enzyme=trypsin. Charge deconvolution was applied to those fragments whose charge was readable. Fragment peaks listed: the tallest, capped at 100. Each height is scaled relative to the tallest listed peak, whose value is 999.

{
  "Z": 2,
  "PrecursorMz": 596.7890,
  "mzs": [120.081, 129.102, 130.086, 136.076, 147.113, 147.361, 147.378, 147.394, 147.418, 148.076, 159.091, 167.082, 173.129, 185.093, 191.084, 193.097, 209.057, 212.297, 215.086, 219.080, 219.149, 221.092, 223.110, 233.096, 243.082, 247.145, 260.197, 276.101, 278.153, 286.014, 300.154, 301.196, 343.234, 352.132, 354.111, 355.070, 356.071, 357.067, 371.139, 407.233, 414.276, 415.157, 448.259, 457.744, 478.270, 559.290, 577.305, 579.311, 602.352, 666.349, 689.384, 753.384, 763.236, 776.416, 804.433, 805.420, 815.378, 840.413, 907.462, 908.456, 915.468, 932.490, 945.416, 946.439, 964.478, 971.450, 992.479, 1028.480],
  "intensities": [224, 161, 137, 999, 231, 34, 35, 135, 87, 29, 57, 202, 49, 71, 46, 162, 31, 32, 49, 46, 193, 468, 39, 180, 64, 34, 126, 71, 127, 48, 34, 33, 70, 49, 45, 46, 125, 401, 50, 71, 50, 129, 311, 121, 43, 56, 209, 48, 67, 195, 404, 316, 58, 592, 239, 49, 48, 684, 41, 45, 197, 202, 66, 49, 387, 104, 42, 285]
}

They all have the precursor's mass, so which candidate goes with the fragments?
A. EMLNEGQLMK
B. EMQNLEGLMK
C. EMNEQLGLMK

(B)
The b and y ions that match come to 3 for A, 6 for B and 4 for C.

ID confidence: 0.99
Ions assigned:
y4: 448.259
y7: 804.433
y1: 147.113
y5: 577.305
y8: 932.490
y8-NH3: 915.468
a2: 233.096
y1-H2O: 129.102
y1-NH3: 130.086
y2: 278.153
y8-H2O²⁺: 457.744
b2-H2O: 243.082
y5-H2O: 559.290
b3-H2O: 371.139
LEG internal: 300.154